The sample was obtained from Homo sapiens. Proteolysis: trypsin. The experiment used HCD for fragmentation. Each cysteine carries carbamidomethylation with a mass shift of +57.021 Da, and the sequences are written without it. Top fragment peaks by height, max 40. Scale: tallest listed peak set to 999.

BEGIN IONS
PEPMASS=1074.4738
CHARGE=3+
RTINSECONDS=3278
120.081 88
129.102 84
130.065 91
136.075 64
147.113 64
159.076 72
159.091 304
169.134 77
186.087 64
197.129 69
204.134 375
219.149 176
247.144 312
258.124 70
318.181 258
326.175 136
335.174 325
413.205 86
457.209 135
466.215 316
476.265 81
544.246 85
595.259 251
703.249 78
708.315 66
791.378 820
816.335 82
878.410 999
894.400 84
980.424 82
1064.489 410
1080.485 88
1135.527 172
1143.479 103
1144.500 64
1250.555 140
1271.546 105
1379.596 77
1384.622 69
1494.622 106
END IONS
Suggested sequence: VFAWGM(+15.99)GTNYQLGTGQDEDAWSPVEMMGK
Confidence: 0.99
Alternatives: -
Modifications: oxidation on M6
Molecular formula: C141H205N35O46S3
Matched intensity: 87%
Source protein: Regulator of chromosome condensation (RCC1, P18754)
Measured neutral mass: 3220.400 Da
Peak annotations:
* 120.081 = imm(F)
* 129.102 = y1-18
* 136.075 = imm(Y)
* 147.113 = y1
* 159.076 = int GT
* 159.091 = imm(W)
* 169.134 = int PV-28
* 186.087 = int GQ
* 197.129 = int PV
* 204.134 = y2
* 219.149 = a2
* 247.144 = b2
* 258.124 = int AW
* 318.181 = b3
* 335.174 = y3
* 413.205 = int SPVE
* 457.209 = int PVEM
* 466.215 = y4
* 595.259 = y5
* 708.315 = b6
* 791.378 = y7
* 878.410 = y8
* 980.424 = b9
* 1064.489 = y9
* 1135.527 = y10
* 1250.555 = y11
* 1271.546 = b11
* 1379.596 = y12
* 1384.622 = b12
* 1494.622 = y13